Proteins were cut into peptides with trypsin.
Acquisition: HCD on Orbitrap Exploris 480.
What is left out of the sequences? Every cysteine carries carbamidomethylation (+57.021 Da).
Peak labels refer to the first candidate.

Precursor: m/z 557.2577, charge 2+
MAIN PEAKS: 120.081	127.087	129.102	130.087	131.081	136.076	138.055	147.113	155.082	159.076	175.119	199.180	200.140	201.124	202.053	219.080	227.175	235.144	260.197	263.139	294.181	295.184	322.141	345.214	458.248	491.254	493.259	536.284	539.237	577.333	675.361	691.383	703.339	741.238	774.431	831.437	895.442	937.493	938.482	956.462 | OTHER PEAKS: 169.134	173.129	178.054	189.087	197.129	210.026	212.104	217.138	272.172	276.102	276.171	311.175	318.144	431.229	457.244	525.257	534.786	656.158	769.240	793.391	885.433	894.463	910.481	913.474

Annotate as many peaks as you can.
y1 (147.113) | y2 (260.197) | y5 (577.333) | y6 (691.383) | y8 (895.442) | b2 (219.080) | b3 (276.102) | y1-18 (129.102) | y1-17 (130.087) | y8-64 (831.437) | b2-64 (155.082) | b3-64 (212.104) | parent-64^2 (525.257) | internal-PGY (318.144) | internal-PGYL (431.229) | imm(Y) (136.076)

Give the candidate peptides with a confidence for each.
  AM(ox)GM(ox)NPGYLK (confidence 0.99)

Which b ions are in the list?
b2 and b3.

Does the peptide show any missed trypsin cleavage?
Zero missed sites.

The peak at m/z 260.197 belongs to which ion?
The ion y2 accounts for m/z 260.197: the last 2 residues (LK), charge 1+.